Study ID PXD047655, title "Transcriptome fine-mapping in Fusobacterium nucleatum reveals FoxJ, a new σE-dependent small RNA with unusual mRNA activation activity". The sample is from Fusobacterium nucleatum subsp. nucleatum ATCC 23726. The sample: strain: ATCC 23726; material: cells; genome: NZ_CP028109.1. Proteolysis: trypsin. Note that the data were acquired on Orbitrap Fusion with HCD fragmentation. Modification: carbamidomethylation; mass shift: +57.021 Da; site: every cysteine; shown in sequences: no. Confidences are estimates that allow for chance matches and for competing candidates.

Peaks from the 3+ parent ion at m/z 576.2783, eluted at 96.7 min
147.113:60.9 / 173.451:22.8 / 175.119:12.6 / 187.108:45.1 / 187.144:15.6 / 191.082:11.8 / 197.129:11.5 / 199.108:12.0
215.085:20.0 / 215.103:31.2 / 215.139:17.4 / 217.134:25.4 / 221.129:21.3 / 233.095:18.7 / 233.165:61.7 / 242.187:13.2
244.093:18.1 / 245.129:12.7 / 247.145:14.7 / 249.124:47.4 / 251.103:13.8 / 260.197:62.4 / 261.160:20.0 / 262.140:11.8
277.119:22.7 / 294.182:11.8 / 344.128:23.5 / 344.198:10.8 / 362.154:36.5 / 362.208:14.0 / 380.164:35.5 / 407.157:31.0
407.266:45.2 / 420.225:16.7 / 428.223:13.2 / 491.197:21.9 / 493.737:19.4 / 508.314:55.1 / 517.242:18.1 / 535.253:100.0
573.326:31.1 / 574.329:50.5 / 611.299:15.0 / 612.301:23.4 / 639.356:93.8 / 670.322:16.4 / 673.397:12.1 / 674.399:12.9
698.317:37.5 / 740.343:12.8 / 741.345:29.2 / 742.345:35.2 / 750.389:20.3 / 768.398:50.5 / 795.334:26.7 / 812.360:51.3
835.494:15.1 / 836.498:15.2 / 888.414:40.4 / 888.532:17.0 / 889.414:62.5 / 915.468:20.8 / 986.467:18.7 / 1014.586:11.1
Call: KYGADYNFEMTFLK (99%)
Modifications: none
Formula: C81H115N17O23S
Error: +3.4 ppm
Matched intensity: 46%
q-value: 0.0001
Source protein: 2-hydroxyacid dehydrogenase (FN0511, Q8RG11)
Location: 21-34
Organism: Fusobacterium nucleatum
Neutral mass: 1725.813 Da
Annotated peaks: 147.113 -> y1; 260.197 -> y2; 407.266 -> y3; 508.314 -> y4; 639.356 -> y5; 768.398 -> y6; 915.468 -> y7; 420.225 -> b4; 535.253 -> b5; 698.317 -> b6; 812.360 -> b7; 242.187 -> y2-H2O; 750.389 -> y6-H2O; 517.242 -> b5-H2O; 795.334 -> b7-NH3; 670.322 -> a6; 244.093 -> internal GAD; 344.198 -> internal TFL-H2O; 362.154 -> internal MTF-H2O; 362.208 -> internal TFL; 380.164 -> internal MTF; 407.157 -> internal YGAD